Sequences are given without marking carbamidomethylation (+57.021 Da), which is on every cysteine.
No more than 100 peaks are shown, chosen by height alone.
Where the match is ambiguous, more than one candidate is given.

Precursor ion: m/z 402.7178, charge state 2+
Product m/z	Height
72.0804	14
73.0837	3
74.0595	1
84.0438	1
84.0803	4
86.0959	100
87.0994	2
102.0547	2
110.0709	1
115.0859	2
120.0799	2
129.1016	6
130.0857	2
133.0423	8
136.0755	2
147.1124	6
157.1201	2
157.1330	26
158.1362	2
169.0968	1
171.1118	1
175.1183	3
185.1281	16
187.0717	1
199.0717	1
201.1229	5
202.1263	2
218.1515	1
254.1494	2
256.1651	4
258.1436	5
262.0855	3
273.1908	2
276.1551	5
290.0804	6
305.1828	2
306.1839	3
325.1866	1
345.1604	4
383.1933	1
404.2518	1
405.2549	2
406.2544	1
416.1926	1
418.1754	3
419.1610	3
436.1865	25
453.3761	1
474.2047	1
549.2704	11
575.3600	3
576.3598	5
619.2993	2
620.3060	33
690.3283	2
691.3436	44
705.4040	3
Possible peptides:
  IAALCEK (very high, 99%)
Formula: C34H61N9O11S
Intensity explained: 81%
Cleavages seen: 6 of 6
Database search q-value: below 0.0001
Protein's organism: Toxoplasma gondii
Residues the ladder does not order: none
Interpreted peaks: imm(L/I) = 86.0959, y6 = 691.3436, y5 = 620.3060, a2 = 157.1330, y3 = 436.1865, b2 = 185.1281, y4 = 549.2704, imm(C(cam)) = 133.0423, y1 = 147.1124, y1-H2O = 129.1016, int CE = 290.0804, y2 = 276.1551, y2-H2O = 258.1436, int ALC = 345.1604, imm(K-NH3) = 84.0803, b3 = 256.1651, int CE-CO = 262.0855, y3-H2O = 418.1754, y3-NH3 = 419.1610, imm(E) = 102.0547, y1-NH3 = 130.0857, imm(L/I)+i = 87.0994, a2+i = 158.1362, int ALCE = 474.2047, int AALC = 416.1926, imm(E-H2O) = 84.0438

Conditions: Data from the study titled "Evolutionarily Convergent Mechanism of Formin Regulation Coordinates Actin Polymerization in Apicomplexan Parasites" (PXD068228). The sample was sourced from Toxoplasma gondii ME49. Sample details: strain: ME49; extract: in-gel tryptic digest. Digestion protease: trypsin. Acquisition instrument: Orbitrap Eclipse.